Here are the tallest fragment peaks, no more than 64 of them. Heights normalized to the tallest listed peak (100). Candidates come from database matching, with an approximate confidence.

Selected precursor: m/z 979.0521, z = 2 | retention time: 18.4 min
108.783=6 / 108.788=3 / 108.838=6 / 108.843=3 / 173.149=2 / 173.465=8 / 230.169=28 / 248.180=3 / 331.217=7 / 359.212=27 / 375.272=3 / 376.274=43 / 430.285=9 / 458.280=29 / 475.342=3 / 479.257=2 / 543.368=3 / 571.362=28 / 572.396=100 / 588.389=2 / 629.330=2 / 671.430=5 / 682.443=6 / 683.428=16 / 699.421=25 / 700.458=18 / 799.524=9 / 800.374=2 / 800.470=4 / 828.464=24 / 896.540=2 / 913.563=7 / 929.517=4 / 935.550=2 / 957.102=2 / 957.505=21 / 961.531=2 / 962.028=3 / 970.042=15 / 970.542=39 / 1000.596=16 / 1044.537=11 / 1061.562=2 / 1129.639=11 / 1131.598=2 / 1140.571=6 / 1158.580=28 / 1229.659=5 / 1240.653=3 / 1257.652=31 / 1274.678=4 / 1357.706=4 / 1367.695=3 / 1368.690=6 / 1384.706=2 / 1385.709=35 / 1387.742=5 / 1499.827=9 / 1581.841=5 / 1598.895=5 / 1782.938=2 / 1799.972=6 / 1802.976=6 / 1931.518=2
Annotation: tag ion at 230.169 | a_1 at 331.217 | b_1 at 359.212 | y_1 at 376.274 | a_2 at 430.285 | b_2 at 458.280 | y_2 at 475.342 | a_3 at 543.368 | b_3 at 571.362 | y_3 at 572.396 | a_4 at 671.430 | y_4-H2O at 682.443 | y_4-NH3 at 683.428 | b_4 at 699.421 | y_4 at 700.458 | y_5 at 799.524 | a_5 at 800.470 | b_5 at 828.464 | y_6-NH3 at 896.540 | y_6 at 913.563 | a_6 at 929.517 | b_6 at 957.505 | precursor-H2O^2+ at 970.042 | precursor-NH3^2+ at 970.542 | y_7 at 1000.596 | b_7 at 1044.537 | y_8 at 1129.639 | b_8-H2O at 1140.571 | b_8 at 1158.580 | a_9 at 1229.659 | b_9 at 1257.652 | a_10 at 1357.706 | b_10-H2O at 1367.695 | b_10-NH3 at 1368.690 | b_10 at 1385.709 | y_11 at 1499.827 | b_12 at 1581.841 | y_12 at 1598.895
Rank 1: (+229.16)-EVLQEESNVQPVK(+229.16) (confident)
Modified residues: a TMT 6/10/11-plex tag on the N-terminus and a TMT 6/10/11-plex tag on K13; Formula: C80[13C]8H147N19[15N]2O28; Precursor mass error: -1.9 ppm; Matched intensity: 89%; Backbone bonds with an ion: 12 of 12; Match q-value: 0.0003; Protein: Serine/threonine-protein phosphatase (CTHT_0034640, G0S6E6); Protein positions: 57-69; Neutral mass: 1956.090 Da; Residues whose order the peaks leave open: none

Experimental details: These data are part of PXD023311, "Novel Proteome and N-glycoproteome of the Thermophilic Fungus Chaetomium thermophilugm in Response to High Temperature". The sample was prepared from Thermochaetoides thermophila. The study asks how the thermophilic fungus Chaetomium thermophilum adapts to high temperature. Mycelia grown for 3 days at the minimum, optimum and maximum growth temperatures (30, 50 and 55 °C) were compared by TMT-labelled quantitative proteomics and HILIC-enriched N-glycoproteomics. The sample: strain: CGMCC 3.17990; material: mycelium; medium: CCM medium; time: 3 days growth; temperature: 30, 50 and 55 °C mixed in one TMT set; fraction: 6. Digest: trypsin. Instrument and fragmentation method: Q Exactive Plus, HCD.